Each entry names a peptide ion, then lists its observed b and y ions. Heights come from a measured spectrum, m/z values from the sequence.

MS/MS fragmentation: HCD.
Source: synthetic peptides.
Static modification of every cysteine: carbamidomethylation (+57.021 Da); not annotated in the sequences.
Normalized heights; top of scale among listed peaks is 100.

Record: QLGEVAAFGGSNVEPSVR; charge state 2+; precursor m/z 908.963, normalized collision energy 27
175.1190 [7%] (y1)
242.1499 [14%] (b2)
299.1714 [5%] (b3)
361.2194 [2%] (y3)
428.2140 [21%] (b4)
458.2722 [64%] (y4)
527.2824 [15%] (b5)
587.3148 [21%] (y5)
598.3195 [11%] (b6)
645.8255 [1%] (y13²⁺)
669.3566 [15%] (b7)
686.3832 [6%] (y6)
695.3597 [1%] (y14²⁺)
788.3917 [3%] (y16²⁺)
800.4261 [10%] (y7)
816.4250 [11%] (b8)
873.4465 [3%] (b9)
887.4581 [11%] (y8)
930.4680 [1%] (b10)
944.4796 [25%] (y9)
1001.5010 [100%] (y10)
1131.5430 [3%] (b12)
1148.5695 [86%] (y11)
1219.6066 [62%] (y12)
1230.6113 [4%] (b13)
1290.6437 [75%] (y13)
1359.6539 [9%] (b14)
1389.7122 [23%] (y14)
1518.7546 [4%] (y15)
1575.7761 [17%] (y16)

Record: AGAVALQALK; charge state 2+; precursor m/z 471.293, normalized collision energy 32
129.0659 [25%] (b2)
147.1128 [9%] (y1)
200.1030 [56%] (b3)
260.1969 [8%] (y2)
299.1714 [10%] (b4)
331.2340 [15%] (y3)
370.2085 [4%] (b5)
371.7447 [3%] (y7²⁺)
459.2926 [12%] (y4)
483.2926 [5%] (b6)
572.3766 [33%] (y5)
611.3511 [1%] (b7)
643.4138 [100%] (y6)
742.4822 [30%] (y7)
813.5193 [8%] (y8)
870.5407 [10%] (y9)

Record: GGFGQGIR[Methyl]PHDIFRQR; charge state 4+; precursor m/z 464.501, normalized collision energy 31
115.0502 [3%] (b2)
175.1190 [1%] (y1)
262.1186 [1%] (b3)
360.2192 [19%] (y5²⁺)
417.7327 [1%] (y6²⁺)
451.2617 [1%] (y10³⁺)
470.2689 [12%] (y11³⁺)
512.9551 [14%] (y12³⁺)
531.9622 [100%] (y13³⁺)
534.7885 [4%] (y8²⁺)
580.9850 [22%] (y14³⁺)
599.9922 [2%] (y15³⁺)
704.8997 [1%] (y11²⁺)

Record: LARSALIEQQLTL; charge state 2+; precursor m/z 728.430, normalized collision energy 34
132.1019 [11%] (y1)
185.1284 [3%] (b2)
233.1496 [66%] (y2)
306.6950 [2%] (b6²⁺)
341.2296 [11%] (b3)
346.2336 [4%] (y3)
363.2371 [7%] (b7²⁺)
427.7584 [22%] (b8²⁺)
428.2616 [10%] (b4)
474.2922 [2%] (y4)
491.7876 [17%] (b9²⁺)
499.2987 [13%] (b5)
555.8170 [18%] (b10²⁺)
612.3828 [73%] (b6)
662.8828 [3%] (b12²⁺)
725.4669 [100%] (b7)
854.5094 [76%] (b8)
982.5680 [42%] (b9)
1110.6266 [45%] (b10)
1223.7107 [14%] (b11)

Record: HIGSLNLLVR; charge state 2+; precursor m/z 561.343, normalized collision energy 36
175.1190 [13%] (y1)
251.1503 [31%] (b2)
274.1874 [2%] (y2)
387.2714 [2%] (y3)
500.3555 [2%] (y4)
614.3984 [3%] (y5)
622.3307 [2%] (b6)
727.4825 [3%] (y6)
735.4148 [2%] (b7)
814.5145 [5%] (y7)
871.5359 [100%] (y8)
984.6201 [33%] (y9)

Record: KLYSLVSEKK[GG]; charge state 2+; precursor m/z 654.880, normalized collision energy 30
242.1863 [26%] (b2)
261.1557 [41%] (y1)
389.2507 [30%] (y2)
405.2496 [17%] (b3)
492.2816 [6%] (b4)
518.2933 [15%] (y3)
605.3253 [63%] (y4)
704.3937 [48%] (y5)
817.4778 [23%] (y6)
904.5098 [55%] (y7)
920.5088 [12%] (b8)
1048.6038 [14%] (b9)
1067.5731 [100%] (y8)
1180.6572 [41%] (y9)

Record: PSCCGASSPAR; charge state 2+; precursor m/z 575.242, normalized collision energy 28
175.1190 [13%] (y1)
185.0921 [53%] (b2)
343.2088 [38%] (y3)
345.1227 [37%] (b3)
403.1847 [8%] (y8²⁺)
430.2408 [14%] (y4)
483.2000 [86%] (y9²⁺)
505.1534 [16%] (b4)
517.2729 [57%] (y5)
526.7160 [37%] (y10²⁺)
588.3100 [14%] (y6)
633.2119 [11%] (b6)
645.3315 [96%] (y7)
805.3621 [100%] (y8)
965.3928 [94%] (y9)
1052.4248 [95%] (y10)

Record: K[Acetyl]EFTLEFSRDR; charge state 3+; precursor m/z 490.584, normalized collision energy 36
175.1190 [38%] (y1)
290.1459 [5%] (y2)
300.1554 [13%] (b2)
340.6774 [21%] (y5²⁺)
405.1987 [4%] (y6²⁺)
447.2238 [2%] (b3)
461.7407 [12%] (y7²⁺)
512.2645 [41%] (y8²⁺)
533.2791 [1%] (y4)
585.7988 [100%] (y9²⁺)
650.3200 [60%] (y10²⁺)
680.3475 [6%] (y5)
809.3900 [5%] (y6)
922.4741 [2%] (y7)

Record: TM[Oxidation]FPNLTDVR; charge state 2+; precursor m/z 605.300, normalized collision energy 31
175.1190 [5%] (y1)
249.0903 [48%] (b2)
274.1874 [33%] (y2)
389.2143 [1%] (y3)
396.1588 [10%] (b3)
407.7245 [11%] (y7²⁺)
481.2587 [6%] (y8²⁺)
490.2620 [4%] (y4)
603.3461 [3%] (y5)
717.3890 [8%] (y6)
814.4418 [100%] (y7)
961.5101 [46%] (y8)

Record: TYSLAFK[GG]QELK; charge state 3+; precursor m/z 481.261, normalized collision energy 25
147.1128 [24%] (y1)
260.1969 [20%] (y2)
265.1183 [38%] (b2)
352.1503 [9%] (b3)
380.2216 [11%] (y5²⁺)
389.2395 [9%] (y3)
453.7558 [28%] (y6²⁺)
465.2344 [2%] (b4)
489.2744 [46%] (y7²⁺)
517.2980 [33%] (y4)
536.2715 [6%] (b5)
545.8164 [18%] (y8²⁺)
589.3324 [100%] (y9²⁺)
648.3351 [2%] (b10²⁺)
670.8641 [18%] (y10²⁺)
683.3399 [3%] (b6)
759.4359 [33%] (y5)
906.5043 [37%] (y6)
977.5414 [53%] (y7)
1090.6255 [1%] (y8)
1177.6576 [1%] (y9)